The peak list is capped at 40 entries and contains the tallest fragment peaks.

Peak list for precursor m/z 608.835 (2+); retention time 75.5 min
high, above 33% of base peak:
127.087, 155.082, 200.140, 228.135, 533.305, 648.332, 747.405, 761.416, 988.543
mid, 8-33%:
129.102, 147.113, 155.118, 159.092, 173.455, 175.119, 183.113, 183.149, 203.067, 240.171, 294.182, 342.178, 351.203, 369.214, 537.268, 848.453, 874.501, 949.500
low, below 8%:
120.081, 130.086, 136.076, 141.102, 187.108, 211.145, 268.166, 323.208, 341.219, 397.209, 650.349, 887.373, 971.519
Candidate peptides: {"GPITTPIGEGFK": 0.99}
Mods: none
Intensity explained: 36%
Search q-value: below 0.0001
Protein match: Putative isocitrate dehydrogenase, NAD-dependent (icd, D5RBR5)
Organism: Fusobacterium nucleatum
Assigned peaks:
155.082 → b2
747.405 → y7
127.087 → a2
537.268 → y5
351.203 → y3
949.500 → y9
848.453 → y8
294.182 → y2
147.113 → y1
240.171 → a3
369.214 → b4
129.102 → y1-H2O
268.166 → b3
120.081 → Imm-F
397.209 → internal PIGE
130.086 → y1-NH3
650.349 → y6
341.219 → a4

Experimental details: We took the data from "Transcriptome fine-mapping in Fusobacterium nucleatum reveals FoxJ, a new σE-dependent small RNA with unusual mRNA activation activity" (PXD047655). The sample under study is from Fusobacterium nucleatum subsp. nucleatum ATCC 23726. Proteolysis: trypsin. Precursors were fragmented using HCD; instrument: Orbitrap Fusion.